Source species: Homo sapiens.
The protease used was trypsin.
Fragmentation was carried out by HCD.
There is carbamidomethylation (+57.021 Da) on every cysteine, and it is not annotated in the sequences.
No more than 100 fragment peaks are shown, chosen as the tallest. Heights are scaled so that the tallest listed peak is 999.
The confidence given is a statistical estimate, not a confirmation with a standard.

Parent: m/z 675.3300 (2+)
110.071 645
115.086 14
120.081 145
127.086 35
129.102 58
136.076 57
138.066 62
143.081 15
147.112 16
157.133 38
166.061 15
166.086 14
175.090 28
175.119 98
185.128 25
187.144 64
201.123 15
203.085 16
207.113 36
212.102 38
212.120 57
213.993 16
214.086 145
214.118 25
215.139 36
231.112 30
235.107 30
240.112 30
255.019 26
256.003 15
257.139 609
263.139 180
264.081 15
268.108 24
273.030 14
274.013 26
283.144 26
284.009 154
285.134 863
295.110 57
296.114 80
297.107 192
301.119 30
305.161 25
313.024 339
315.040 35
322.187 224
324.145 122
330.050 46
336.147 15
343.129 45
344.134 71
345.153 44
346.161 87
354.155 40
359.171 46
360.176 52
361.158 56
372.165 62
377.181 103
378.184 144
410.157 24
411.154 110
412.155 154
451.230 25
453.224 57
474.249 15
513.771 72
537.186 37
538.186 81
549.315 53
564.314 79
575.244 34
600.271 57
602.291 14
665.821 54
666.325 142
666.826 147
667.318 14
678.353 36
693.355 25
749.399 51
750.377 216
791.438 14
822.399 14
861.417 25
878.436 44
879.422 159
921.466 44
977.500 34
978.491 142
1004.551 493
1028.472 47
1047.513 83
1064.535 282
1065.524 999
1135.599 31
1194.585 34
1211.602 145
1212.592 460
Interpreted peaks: 175.119 = y1, 322.187 = y2, 451.230 = y3, 564.314 = y4, 693.355 = y5, 750.377 = y6, 879.422 = y7, 978.491 = y8, 1065.524 = y9, 1212.592 = y10, 285.134 = b2, 372.165 = b3, 600.271 = b5, 1028.472 = b9, 305.161 = y2-NH3, 861.417 = y7-H2O, 1047.513 = y9-H2O, 1194.585 = y10-H2O, 354.155 = b3-H2O, 453.224 = b4-H2O, 257.139 = a2, 666.325 = parent-H2O++, 207.113 = int(FS-CO), 235.107 = int(FS), 110.071 = imm H, 120.081 = imm F, 666.826 = parent-H2O++ iso1
Putative peptide: HFSVEGQ(+0.98)LEFR
Probability: 99%
Mods: deamidation on Q7
Monoisotopic mass: 1348.6412 Da
Precursor error: +3.2 ppm
Intensity explained: 54%
Observed mass: 1348.645 Da